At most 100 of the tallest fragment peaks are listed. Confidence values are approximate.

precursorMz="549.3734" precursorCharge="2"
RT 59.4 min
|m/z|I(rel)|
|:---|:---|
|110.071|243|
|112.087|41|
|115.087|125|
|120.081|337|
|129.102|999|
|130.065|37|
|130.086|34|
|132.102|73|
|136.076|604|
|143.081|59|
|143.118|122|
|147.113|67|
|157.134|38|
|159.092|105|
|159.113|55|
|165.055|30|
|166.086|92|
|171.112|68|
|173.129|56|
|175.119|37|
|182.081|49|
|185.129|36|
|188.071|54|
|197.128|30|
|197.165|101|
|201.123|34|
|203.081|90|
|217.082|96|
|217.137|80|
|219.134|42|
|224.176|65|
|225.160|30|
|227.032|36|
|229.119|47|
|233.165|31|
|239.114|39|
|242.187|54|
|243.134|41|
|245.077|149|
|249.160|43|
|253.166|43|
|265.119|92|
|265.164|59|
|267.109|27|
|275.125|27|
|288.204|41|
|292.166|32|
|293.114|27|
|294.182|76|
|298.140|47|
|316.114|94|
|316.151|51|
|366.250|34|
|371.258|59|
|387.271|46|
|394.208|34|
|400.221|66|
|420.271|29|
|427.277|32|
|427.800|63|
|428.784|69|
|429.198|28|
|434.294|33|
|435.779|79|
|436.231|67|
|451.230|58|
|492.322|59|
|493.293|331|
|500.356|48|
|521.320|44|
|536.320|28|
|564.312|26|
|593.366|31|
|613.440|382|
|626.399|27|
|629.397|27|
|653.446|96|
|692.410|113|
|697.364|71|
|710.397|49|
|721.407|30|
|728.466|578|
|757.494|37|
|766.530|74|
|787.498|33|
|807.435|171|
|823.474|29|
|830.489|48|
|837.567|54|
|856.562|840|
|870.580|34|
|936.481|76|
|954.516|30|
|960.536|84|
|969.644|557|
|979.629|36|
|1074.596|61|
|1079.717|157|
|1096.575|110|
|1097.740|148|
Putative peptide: KLKDLIRLV
Reliability: 0.99
Calculated monoisotopic mass: 1096.7332 Da
Matched intensity: 29%
Bonds covered: 7 of 8
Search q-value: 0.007
Organism: Homo sapiens
Stretches of unproven order: L8-V9
Peak assignments: y(3) 387.271; y(4) 500.356; y(5) 613.440; y(6) 728.466; y(7) 856.562; y(7)²⁺ 428.784; y(8) 969.644; b(2) 242.187; b(7)²⁺ 434.294; y(7)-NH3²⁺ 420.271; b(2)-H2O 224.176; b(2)-NH3 225.160; precursor 1097.740; Imm-R-NH3 112.087

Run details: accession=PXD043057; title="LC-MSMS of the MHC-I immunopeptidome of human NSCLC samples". The sample derives from Homo sapiens. Protease: none. Which instrument? orbitrap.